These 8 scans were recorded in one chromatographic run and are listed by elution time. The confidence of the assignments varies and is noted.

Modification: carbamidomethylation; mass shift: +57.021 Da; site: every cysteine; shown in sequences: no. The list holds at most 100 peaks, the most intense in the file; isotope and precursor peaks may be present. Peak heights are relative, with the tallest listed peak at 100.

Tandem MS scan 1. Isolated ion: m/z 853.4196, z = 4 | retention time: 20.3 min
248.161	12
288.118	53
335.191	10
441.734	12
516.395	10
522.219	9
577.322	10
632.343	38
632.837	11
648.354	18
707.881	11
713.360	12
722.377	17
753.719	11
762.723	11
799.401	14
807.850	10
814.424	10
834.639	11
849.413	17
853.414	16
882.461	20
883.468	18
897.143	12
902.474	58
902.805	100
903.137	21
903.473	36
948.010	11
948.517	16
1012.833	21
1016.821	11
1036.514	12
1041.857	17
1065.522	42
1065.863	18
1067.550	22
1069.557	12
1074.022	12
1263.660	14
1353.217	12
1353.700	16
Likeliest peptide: SEASNSEPVN(+0.98)KEQDQRPLHPVANPHAEISTK (0.45); alternatively SEASN(+0.98)SEPVNKEQDQRPLHPVANPHAEISTK (0.20); alternatively SEASNSEPVNKEQDQRPLHPVANPHAEISTK selected as M+1 (0.20)
Source protein: Cell growth-regulating nucleolar protein (LYAR, Q9NX58)
Interpreted peaks, assuming the first:
  248.161 y2
  288.118 b3
  335.191 y3
  441.734 y8(2+)
  577.322 y5
  632.343 y12(2+)
  648.354 y6
  713.360 y19(3+)
  799.401 y29(4+)
  853.414 prec(4+)
  882.461 y8
  883.468 y8 13C
  948.010 y17(2+)
  948.517 y17(2+) 13C
  1012.833 y27(3+)
  1041.857 y28(3+)
  1065.522 y29(3+)
  1065.863 y29(3+) 13C
  1067.550 y10
  1069.557 y19(2+)
  1263.660 y12
  1353.700 y24(2+)

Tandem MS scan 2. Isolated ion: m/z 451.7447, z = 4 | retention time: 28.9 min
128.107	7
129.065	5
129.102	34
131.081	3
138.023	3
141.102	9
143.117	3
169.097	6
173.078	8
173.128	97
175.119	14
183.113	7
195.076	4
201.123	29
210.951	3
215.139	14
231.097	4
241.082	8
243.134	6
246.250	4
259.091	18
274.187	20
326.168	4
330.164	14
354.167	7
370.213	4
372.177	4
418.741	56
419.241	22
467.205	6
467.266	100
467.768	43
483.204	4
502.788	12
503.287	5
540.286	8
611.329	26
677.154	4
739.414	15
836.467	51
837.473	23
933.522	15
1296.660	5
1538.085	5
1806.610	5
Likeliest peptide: SIEEIEVAPPKAHEVR (0.99)
Error: -1.6 ppm
Matched intensity: 86%
Source protein: Alcohol dehydrogenase class-3 (ADH5, P11766)
Residues whose order the peaks leave open: S1-I2, E4-V7, H13-E14
Interpreted peaks:
  141.102 internal AP-28
  169.097 internal AP
  173.128 a2
  175.119 y1
  183.113 b2-18
  201.123 b2
  215.139 internal IE-28
  231.097 internal EE-28
  241.082 internal EE-18
  243.134 internal IE
  259.091 internal EE
  274.187 y2
  330.164 b3
  354.167 internal IEE-18
  370.213 y6(2+)
  372.177 internal IEE
  418.741 y7(2+)
  419.241 y7(2+) 13C
  467.266 y8(2+)
  467.768 y8(2+) 13C
  502.788 y9(2+)
  503.287 y9(2+) 13C
  540.286 y4
  611.329 y5
  739.414 y6
  836.467 y7
  837.473 y7 13C
  933.522 y8

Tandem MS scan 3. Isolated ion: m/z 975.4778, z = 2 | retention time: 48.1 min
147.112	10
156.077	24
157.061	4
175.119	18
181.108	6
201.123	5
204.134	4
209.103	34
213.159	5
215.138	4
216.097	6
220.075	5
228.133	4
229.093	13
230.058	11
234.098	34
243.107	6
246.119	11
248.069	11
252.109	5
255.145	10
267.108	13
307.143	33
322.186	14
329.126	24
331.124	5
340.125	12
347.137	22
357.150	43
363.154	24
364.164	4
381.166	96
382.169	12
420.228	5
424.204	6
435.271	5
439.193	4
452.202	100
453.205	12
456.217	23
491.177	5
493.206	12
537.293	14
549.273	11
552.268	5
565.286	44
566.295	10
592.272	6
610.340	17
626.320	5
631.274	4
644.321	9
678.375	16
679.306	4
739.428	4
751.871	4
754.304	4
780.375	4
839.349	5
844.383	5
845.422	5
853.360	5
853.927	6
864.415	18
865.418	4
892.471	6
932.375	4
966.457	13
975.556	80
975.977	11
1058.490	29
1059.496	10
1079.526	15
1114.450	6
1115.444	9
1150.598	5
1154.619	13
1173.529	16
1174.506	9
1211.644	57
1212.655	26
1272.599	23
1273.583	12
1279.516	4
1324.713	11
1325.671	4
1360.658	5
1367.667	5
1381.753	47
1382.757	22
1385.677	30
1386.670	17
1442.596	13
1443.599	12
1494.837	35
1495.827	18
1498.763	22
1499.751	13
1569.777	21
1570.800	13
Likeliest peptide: GWHAIIVDGHSVEELCK (0.99)
Error: -2.8 ppm
Matched intensity: 40%
Source protein: Transketolase (TKT, P29401)
Residues whose order the peaks leave open: G1-W2, G9-H10, S11-E13
Interpreted peaks:
  147.112 y1
  307.143 y2
  322.186 internal HAI
  363.154 b3-18
  381.166 b3
  382.169 b3 13C
  420.228 y3
  435.271 internal HAII
  452.202 b4
  453.205 b4 13C
  537.293 a5
  549.273 y4
  565.286 b5
  678.375 b6
  845.422 y15-17(2+)
  853.927 y15(2+)
  864.415 y7
  865.418 y7 13C
  892.471 b8
  966.457 prec-18(2+)
  1058.490 y9
  1059.496 y9 13C
  1173.529 y10
  1272.599 y11
  1367.667 y12-18
  1385.677 y12
  1386.670 y12 13C
  1498.763 y13
  1569.777 y14

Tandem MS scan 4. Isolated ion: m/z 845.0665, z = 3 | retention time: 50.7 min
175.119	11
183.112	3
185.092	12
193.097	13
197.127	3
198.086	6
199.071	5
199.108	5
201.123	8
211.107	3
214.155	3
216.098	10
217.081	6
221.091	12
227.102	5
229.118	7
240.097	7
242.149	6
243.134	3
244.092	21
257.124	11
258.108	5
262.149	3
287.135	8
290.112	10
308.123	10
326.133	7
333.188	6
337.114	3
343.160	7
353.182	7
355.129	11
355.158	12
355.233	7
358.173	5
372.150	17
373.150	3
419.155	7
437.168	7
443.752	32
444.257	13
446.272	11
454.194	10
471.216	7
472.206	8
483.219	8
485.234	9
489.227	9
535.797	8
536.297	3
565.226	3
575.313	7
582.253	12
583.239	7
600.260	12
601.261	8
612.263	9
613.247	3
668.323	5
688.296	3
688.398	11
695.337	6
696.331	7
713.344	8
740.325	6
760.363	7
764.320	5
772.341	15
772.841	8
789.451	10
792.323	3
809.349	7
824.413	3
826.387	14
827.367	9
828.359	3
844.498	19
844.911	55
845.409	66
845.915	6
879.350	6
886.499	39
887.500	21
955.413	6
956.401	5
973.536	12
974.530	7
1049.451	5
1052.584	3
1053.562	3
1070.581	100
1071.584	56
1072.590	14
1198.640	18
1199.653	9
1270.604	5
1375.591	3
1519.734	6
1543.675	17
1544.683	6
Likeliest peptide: GYSEPEQQEGASAGAPSPTLELASR selected as M+1 (0.90)
Matched intensity: 52%
Source protein: BTB/POZ domain-containing protein KCTD12 (KCTD12, Q96CX2)
Residues whose order the peaks leave open: G1-Y2, P5-A13, G14-A15
Interpreted peaks:
  175.119 y1
  185.092 internal PS
  193.097 a2
  198.086 internal GAS-18
  199.071 internal SE-18
  199.108 internal PT
  216.098 internal GAS
  217.081 internal SE
  221.091 b2
  227.102 internal EP
  240.097 internal EQ-18
  243.134 internal LE
  257.124 internal QQ
  258.108 internal EQ
  262.149 y2
  287.135 internal GASA
  290.112 b3-18
  308.123 b3
  333.188 y3
  353.182 internal APSP
  355.158 internal PEQ
  419.155 b4-18
  437.168 b4
  443.752 y8(2+)
  444.257 y8(2+) 13C
  446.272 y4
  483.219 internal PEQQ
  535.797 y10(2+)
  536.297 y10(2+) 13C
  575.313 y5
  612.263 internal PEQQE
  688.398 y6
  789.451 y7
  886.499 y8
  887.500 y8 13C
  973.536 y9
  1052.584 y10-18
  1053.562 y10-17
  1070.581 y10
  1071.584 y10 13C
  1072.590 y10 13C2
  1198.640 y12
  1199.653 y12 13C

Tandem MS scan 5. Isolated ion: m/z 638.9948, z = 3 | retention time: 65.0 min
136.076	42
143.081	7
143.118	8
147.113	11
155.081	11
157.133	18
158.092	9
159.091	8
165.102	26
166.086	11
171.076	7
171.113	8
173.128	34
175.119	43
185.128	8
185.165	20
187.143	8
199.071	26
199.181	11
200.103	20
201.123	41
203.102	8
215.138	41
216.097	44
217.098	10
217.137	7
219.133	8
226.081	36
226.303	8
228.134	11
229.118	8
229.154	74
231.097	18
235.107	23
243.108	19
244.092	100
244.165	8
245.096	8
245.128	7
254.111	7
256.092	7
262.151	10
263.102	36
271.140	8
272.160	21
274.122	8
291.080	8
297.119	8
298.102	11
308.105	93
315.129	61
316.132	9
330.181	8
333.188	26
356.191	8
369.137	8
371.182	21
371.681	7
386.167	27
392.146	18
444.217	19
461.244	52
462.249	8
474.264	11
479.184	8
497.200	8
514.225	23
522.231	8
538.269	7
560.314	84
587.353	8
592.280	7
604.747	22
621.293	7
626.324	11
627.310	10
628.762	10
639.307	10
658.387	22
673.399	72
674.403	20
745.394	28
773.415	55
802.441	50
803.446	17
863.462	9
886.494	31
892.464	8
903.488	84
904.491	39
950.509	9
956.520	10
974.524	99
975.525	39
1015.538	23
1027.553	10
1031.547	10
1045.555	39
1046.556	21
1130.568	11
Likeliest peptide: NEAAAGLNQAATELVQASR selected as M+1 (0.90)
Matched intensity: 55%
Source protein: Talin-1 (TLN1, Q9Y490)
Residues whose order the peaks leave open: N1-E2, A5-G6, N8-Q9
Interpreted peaks:
  143.081 internal AA
  143.118 internal GL-28
  158.092 y1-17
  171.113 internal GL
  175.119 y1
  200.103 internal QA
  203.102 internal TE-28
  216.097 a2
  217.098 a2 13C
  226.081 b2-18
  228.134 internal LN
  231.097 internal TE
  243.108 internal NQ
  244.092 b2
  245.096 b2 13C
  245.128 y2-17
  262.151 y2
  271.140 internal QAA
  297.119 b3-18
  298.102 b3-17
  315.129 b3
  316.132 b3 13C
  333.188 y3
  356.191 internal LNQ
  369.137 b4-17
  386.167 b4
  444.217 y4-17
  461.244 y4
  462.249 y4 13C
  497.200 b6-17
  514.225 b6
  560.314 y5
  627.310 b7
  673.399 y6
  674.403 y6 13C
  802.441 y7
  803.446 y7 13C
  903.488 y8
  904.491 y8 13C
  956.520 y9-18
  974.524 y9
  975.525 y9 13C
  1027.553 y10-18
  1045.555 y10
  1046.556 y10 13C

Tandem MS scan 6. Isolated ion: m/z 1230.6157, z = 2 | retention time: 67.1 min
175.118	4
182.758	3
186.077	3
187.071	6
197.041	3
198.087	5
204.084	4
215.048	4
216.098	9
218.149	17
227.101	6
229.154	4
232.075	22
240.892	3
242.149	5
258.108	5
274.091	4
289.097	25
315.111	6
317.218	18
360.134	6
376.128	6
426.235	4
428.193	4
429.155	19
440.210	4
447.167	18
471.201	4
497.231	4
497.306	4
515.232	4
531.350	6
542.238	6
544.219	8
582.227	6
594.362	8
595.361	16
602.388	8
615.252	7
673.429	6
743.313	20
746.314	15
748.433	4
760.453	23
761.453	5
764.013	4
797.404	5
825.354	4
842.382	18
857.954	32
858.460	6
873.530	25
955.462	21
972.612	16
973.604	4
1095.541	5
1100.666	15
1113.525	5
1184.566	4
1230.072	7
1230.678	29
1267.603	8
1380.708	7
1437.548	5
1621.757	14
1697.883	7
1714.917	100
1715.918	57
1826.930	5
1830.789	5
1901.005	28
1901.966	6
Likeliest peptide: ACQSLGEPGCTQAQVLSAATIVAK (0.99)
Error: +0.8 ppm
Matched intensity: 67%
Source protein: Talin-1 (TLN1, Q9Y490)
Residues whose order the peaks leave open: A1-C2, G6-E7, P8-A13, T20-I21, A23-K24
Interpreted peaks:
  187.071 internal GE
  198.087 internal QS-18
  204.084 a2
  216.098 internal QS
  218.149 y2
  227.101 internal EP
  232.075 b2
  289.097 internal CQ
  315.111 internal PGC
  317.218 y3
  360.134 b3
  376.128 internal CQS
  429.155 b4-18
  447.167 b4
  531.350 y5
  542.238 b5-18
  544.219 internal PGCTQ
  602.388 y6
  615.252 internal PGCTQA
  673.429 y7
  746.314 b7
  760.453 y8
  761.453 y8 13C
  825.354 b8-18
  857.954 y17(2+)
  858.460 y17(2+) 13C
  873.530 y9
  972.612 y10
  1100.666 y11
  1697.883 y17-17
  1714.917 y17
  1715.918 y17 13C
  1826.930 y18-17
  1901.005 y19

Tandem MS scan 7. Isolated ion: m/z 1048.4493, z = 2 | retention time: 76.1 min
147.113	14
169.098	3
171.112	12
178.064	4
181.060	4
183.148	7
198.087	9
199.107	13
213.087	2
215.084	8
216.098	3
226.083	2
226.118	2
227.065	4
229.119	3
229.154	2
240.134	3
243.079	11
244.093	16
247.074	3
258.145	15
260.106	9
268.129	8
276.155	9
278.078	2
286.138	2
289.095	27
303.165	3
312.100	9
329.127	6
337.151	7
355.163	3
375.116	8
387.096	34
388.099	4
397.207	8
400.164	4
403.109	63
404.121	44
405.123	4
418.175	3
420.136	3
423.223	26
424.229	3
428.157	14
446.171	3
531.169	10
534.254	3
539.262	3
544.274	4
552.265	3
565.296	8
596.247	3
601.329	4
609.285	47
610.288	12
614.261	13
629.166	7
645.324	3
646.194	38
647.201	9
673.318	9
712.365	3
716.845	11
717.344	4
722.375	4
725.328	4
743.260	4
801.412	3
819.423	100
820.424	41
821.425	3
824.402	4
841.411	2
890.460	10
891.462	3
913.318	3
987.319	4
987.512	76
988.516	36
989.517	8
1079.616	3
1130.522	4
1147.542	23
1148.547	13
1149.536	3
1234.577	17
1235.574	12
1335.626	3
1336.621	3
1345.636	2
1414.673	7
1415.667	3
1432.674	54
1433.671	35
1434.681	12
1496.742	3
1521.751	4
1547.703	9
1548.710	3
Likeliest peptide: CVCQDPTSCPAPIGEFEK selected as M+1 (0.90)
Matched intensity: 76%
Source protein: SPARC (SPARC, P09486)
Residues whose order the peaks leave open: C1-V2
Interpreted peaks:
  147.113 y1
  169.098 internal PA
  171.112 internal IG
  199.107 internal PT
  213.087 internal DP
  216.098 internal QD-28
  244.093 internal QD
  258.145 y2-18
  260.106 b2
  268.129 internal PTS-18
  276.155 y2
  286.138 internal PTS
  289.095 internal CQ
  329.127 internal CPA
  397.207 internal PIGE
  404.121 internal CQD
  405.123 internal CQD 13C
  420.136 b3
  423.223 y3
  424.229 y3 13C
  446.171 internal PTSC
  531.169 b4-17
  534.254 y4-18
  544.274 internal PIGEF
  552.265 y4
  565.296 internal PAPIGE
  609.285 y5
  610.288 y5 13C
  614.261 internal PTSCPA
  646.194 b5-17
  647.201 b5-17 13C
  673.318 internal PIGEFE
  716.845 y13(2+)
  717.344 y13(2+) 13C
  722.375 y6
  801.412 y7-18
  819.423 y7
  820.424 y7 13C
  821.425 y7 13C2
  890.460 y8
  891.462 y8 13C
  987.512 y9
  988.516 y9 13C
  989.517 y9 13C2
  1130.522 y10-17
  1147.542 y10
  1148.547 y10 13C
  1234.577 y11
  1235.574 y11 13C
  1335.626 y12
  1336.621 y12 13C
  1414.673 y13-18
  1415.667 y13-18 13C
  1432.674 y13
  1433.671 y13 13C
  1434.681 y13 13C2
  1547.703 y14
  1548.710 y14 13C

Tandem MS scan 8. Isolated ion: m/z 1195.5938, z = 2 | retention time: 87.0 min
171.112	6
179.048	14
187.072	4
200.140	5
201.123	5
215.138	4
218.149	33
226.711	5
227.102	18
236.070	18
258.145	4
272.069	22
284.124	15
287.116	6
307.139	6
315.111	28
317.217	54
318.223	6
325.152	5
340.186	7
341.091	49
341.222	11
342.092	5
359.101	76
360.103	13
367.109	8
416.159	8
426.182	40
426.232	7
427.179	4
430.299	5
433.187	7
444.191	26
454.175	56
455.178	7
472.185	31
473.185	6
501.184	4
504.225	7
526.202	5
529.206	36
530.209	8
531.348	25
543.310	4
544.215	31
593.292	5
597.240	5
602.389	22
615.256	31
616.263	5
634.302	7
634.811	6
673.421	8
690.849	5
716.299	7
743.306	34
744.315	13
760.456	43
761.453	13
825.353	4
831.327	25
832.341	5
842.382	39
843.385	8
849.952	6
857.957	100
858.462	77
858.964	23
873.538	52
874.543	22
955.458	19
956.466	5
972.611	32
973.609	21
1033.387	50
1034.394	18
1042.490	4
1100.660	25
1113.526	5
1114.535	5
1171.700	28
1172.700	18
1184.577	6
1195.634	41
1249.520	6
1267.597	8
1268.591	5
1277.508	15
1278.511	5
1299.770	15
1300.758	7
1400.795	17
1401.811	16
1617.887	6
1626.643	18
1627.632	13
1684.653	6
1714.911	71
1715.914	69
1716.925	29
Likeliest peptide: CQSLGEPGCTQAQVLSAATIVAK selected as M+1 (0.85)
Matched intensity: 63%
Source protein: Talin-1 (TLN1, Q9Y490)
Residues whose order the peaks leave open: C1-E6, P7-C9, A22-K23
Interpreted peaks:
  171.112 internal LG
  187.072 internal GE
  200.140 y2-18
  201.123 y2-17
  215.138 internal TI
  218.149 y2
  227.102 internal EP
  258.145 internal SLG
  272.069 b2-17
  284.124 internal GEP
  315.111 internal PGC
  317.217 y3
  318.223 y3 13C
  359.101 b3-17
  360.103 b3-17 13C
  416.159 internal PGCT
  430.299 y4
  472.185 b4-17
  473.185 b4-17 13C
  529.206 b5-17
  530.209 b5-17 13C
  531.348 y5
  544.215 internal PGCTQ
  602.389 y6
  615.256 internal PGCTQA
  616.263 internal PGCTQA 13C
  673.421 y7
  760.456 y8
  761.453 y8 13C
  857.957 y17(2+)
  858.462 y17(2+) 13C
  858.964 y17(2+) 13C2
  873.538 y9
  874.543 y9 13C
  972.611 y10
  973.609 y10 13C
  1100.660 y11
  1171.700 y12
  1172.700 y12 13C
  1299.770 y13
  1400.795 y14
  1401.811 y14 13C
  1714.911 y17
  1715.914 y17 13C
  1716.925 y17 13C2

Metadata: Organism(s): Homo sapiens. Proteomic study of a single rheumatoid arthritis patient with inadequate response to DMARDs, sampled before and after 4 months of IL6 receptor inhibition with tocilizumab. Five leukocyte populations (CD14, CD4, CD8, CD19, CD56) were isolated by positive enrichment and profiled, with three replicate runs per population and time point. Sample details: clinical group: rheumatoid arthritis; material: CD14+ monocytes; treatment: tocilizumab; time: 4 months; method: LC-MS/MS Q Exactive. The fragments were produced by HCD.